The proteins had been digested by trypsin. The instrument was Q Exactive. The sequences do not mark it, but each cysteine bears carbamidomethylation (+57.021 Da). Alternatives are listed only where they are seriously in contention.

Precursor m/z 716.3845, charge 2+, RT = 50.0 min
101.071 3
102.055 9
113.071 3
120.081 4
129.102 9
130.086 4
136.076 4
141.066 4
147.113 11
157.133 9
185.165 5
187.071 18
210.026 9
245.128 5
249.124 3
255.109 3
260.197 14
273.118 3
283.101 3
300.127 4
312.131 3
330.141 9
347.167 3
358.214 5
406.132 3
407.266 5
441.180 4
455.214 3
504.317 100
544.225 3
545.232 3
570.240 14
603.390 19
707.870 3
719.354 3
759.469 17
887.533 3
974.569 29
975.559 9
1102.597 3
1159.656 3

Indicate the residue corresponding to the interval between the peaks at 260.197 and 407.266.
The residue mass of phenylalanine (F) is 147.068, which matches the gap of 147.069.

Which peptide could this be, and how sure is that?
GTNGQSQGVVPFLK (99%)

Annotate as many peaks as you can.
{"101.071": "imm(Q)", "120.081": "imm(F)", "129.102": "y1-H2O", "130.086": "y1-NH3", "141.066": "b2-H2O", "147.113": "y1", "245.128": "a3", "255.109": "b3-H2O", "260.197": "y2", "273.118": "b3", "312.131": "b4-H2O", "330.141": "b4", "358.214": "int PFL", "407.266": "y3", "441.180": "b5-NH3", "504.317": "y4", "545.232": "b6", "603.390": "y5", "707.870": "p-NH3 2+", "759.469": "y7", "887.533": "y8", "974.569": "y9", "1159.656": "y11"}

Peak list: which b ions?
b3, b4 and b6.